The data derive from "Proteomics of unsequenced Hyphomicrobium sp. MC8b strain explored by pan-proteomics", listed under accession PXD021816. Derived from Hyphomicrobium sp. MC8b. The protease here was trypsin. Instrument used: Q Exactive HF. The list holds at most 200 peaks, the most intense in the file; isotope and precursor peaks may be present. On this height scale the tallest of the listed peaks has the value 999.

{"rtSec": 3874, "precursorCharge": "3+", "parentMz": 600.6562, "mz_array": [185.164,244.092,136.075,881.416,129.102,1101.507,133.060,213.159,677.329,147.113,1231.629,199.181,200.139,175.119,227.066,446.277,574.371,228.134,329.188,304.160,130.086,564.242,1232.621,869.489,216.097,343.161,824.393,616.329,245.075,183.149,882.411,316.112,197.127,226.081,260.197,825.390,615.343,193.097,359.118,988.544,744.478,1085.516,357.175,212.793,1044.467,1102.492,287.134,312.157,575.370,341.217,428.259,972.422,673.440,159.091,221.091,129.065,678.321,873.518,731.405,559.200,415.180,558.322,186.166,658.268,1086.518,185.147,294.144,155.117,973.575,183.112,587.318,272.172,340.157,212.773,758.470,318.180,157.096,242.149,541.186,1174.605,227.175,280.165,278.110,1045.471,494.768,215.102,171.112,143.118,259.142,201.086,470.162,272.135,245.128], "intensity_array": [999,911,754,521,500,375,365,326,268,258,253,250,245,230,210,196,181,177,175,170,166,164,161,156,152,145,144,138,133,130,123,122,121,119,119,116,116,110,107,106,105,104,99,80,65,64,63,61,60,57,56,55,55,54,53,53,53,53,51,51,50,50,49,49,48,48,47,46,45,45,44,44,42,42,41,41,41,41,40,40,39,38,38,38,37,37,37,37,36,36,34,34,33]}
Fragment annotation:
129.102	y1-H2O
130.086	y1-NH3
147.113	y1
159.091	Imm-W
185.164	a2
186.166	a2 isotope
213.159	b2
226.081	internal-GGE-H2O
228.134	internal-IGG
244.092	internal-GGE
260.197	y2
316.112	internal-DEA
343.161	internal-VDQ
357.175	internal-DQI
359.118	internal-GGED
415.180	internal-DEAV
428.259	y7-H2O 2+
446.277	y3
574.371	y4
575.370	y4 isotope
673.440	y5
744.478	y6
873.518	y7
988.544	y8
1174.605	y10
1231.629	y11
ID: LVDQIGGEDEAVKWLK - 99%
Modifications: none | Molecular formula: C81H130N20O26 | Calculated mass: 1798.9465 Da | Error: +0.1 ppm | Bond coverage: 11 of 15 | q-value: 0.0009 | Source protein: Signal peptide peptidase SppA, 36K type (HYPDE_34598, N0BDN1) | Protein positions: 249-264 | Neutral mass: 1798.947 Da | Order not fixed by the main ion series: L1-V2, D3-I5, G7-E8